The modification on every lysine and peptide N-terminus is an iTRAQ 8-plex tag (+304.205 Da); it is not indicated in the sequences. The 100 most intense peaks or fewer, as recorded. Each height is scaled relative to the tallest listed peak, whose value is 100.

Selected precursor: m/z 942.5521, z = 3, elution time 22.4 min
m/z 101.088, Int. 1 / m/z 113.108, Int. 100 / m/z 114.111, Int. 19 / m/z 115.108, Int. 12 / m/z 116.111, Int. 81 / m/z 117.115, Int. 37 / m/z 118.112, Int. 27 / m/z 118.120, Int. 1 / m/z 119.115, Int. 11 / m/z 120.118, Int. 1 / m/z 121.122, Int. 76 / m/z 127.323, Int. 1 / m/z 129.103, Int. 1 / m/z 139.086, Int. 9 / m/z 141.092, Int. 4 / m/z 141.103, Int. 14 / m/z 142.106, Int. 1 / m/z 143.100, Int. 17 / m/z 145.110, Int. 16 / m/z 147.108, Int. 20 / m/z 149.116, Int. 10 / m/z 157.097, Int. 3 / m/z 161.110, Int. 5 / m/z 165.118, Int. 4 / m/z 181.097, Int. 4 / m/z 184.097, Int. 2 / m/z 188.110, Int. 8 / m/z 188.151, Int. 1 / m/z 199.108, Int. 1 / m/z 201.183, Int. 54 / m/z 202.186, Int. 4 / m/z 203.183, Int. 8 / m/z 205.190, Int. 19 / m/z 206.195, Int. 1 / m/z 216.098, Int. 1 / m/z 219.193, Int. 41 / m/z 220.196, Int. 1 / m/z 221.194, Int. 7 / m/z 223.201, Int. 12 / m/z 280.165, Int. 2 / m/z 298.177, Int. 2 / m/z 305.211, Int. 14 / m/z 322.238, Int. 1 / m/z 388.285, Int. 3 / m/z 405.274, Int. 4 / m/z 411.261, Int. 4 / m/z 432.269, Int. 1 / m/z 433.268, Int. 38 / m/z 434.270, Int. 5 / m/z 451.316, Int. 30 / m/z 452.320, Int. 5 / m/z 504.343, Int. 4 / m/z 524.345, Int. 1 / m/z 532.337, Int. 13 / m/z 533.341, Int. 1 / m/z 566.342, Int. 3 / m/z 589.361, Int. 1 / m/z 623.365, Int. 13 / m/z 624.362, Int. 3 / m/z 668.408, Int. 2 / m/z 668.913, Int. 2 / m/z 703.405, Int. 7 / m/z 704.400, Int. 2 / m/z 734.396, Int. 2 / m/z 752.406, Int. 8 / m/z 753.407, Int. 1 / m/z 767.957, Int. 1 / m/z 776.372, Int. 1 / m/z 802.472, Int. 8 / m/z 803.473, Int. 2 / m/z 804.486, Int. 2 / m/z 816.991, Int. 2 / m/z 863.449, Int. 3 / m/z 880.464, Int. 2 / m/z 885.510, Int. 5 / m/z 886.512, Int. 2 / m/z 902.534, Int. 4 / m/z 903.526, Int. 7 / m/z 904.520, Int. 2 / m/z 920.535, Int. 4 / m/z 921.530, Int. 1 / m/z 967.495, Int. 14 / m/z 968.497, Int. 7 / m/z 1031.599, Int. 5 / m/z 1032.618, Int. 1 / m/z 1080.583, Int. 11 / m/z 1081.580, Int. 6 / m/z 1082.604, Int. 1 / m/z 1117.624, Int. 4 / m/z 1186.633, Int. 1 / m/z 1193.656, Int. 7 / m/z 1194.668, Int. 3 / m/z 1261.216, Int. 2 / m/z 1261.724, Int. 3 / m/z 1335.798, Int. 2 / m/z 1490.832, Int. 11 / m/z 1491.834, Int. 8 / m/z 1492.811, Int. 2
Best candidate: QVGNVTKPTVIISQEGDK
Certainty: 0.99
Not ruled out: none found
Formula: C103[13C]21H213N32[15N]3O38 | Calculated monoisotopic mass: 2824.6426 Da | Mass error: -2.9 ppm | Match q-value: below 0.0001 | Protein match: Cellular retinoic acid-binding protein 1 (A0A3Q1GP87) | Residues: 32-49 | Protein's organism: Acanthochromis polyacanthus | Stretches of unproven order: P8-V10
Peak identities: 113.11 -> reporter; 114.11 -> reporter; 115.11 -> reporter; 116.11 -> reporter; 117.12 -> reporter; 118.11 -> reporter; 118.12 -> reporter; 119.12 -> reporter; 120.12 -> reporter; 121.12 -> reporter; 280.17 -> internal PTV-H2O; 298.18 -> internal PTV; 305.21 -> tag ion; 405.27 -> a1+; 411.26 -> internal PTVI; 433.27 -> b1+; 434.27 -> b1+ isotope; 451.32 -> y1+; 452.32 -> y1+ isotope; 504.34 -> a2+; 524.35 -> internal PTVII; 532.34 -> b2+; 533.34 -> b2+ isotope; 566.34 -> y2+; 589.36 -> b3+; 623.37 -> y3+; 668.41 -> b7++; 668.91 -> b7++ isotope; 703.41 -> b4+; 734.40 -> y4-H2O+; 752.41 -> y4+; 753.41 -> y4+ isotope; 802.47 -> b5+; 803.47 -> b5+ isotope; 816.99 -> b10++; 863.45 -> y5-NH3+; 880.46 -> y5+; 885.51 -> b6-H2O+; 886.51 -> b6-H2O+ isotope; 903.53 -> b6+; 967.50 -> y6+; 968.50 -> y6+ isotope; 1080.58 -> y7+; 1081.58 -> y7+ isotope; 1193.66 -> y8+; 1194.67 -> y8+ isotope; 1335.80 -> b7+; 1490.83 -> y11+; 1491.83 -> y11+ isotope

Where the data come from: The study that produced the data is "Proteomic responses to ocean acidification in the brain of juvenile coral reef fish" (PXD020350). The sample under study is from Acanthochromis polyacanthus. Experimental condition: material: whole brain; time: juvenile, 5 weeks old; extract: protein, tryptic peptides, SCX fractionated; mixed channels: control and elevated CO2 (short-term, long-term, inter-generational) for sensitive and tolerant parental phenotypes. Digest: trypsin. The peptides were measured on Q Exactive HF.